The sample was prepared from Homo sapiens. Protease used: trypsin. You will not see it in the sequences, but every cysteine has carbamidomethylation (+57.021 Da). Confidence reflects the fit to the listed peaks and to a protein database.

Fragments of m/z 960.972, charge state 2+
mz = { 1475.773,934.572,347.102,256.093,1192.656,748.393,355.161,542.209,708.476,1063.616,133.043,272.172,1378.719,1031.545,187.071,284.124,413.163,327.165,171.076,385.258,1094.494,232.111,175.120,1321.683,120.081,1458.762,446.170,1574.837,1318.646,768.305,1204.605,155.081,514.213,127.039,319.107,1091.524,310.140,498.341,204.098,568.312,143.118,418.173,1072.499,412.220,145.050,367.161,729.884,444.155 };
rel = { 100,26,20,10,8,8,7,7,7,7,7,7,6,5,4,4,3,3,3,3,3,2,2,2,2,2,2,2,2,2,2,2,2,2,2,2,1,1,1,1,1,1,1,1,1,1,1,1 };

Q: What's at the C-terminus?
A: Arginine (R).

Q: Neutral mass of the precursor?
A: That works out to 1919.929 Da: (m/z − 1.00728) × 2.

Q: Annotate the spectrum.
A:
y(1) +R	175.120
y(2) +P	272.172
y(3) +I	385.258
y(4) +L	498.341
y(6) +PI	708.476
y(8) +PE	934.572
y(9) +E	1063.616
y(10) +Q(+0.98)	1192.656
y(12) +GE	1378.719
y(13) +P	1475.773
y(14) +V	1574.837
b(2) +GE	187.071
b(3) +C	347.102
b(4) +V	446.170
a(3)	319.107
a(4)	418.173
int(PG)	155.081
int(PGE)	284.124
int(PGEQ(+0.98))	413.163
int(PGEQ(+0.98)E)	542.209
Imm-C(cam)	133.043

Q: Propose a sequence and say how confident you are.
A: GECVPGEQ(+0.98)EPEPILIPR
Confidence: firm, 99%
Could also be: -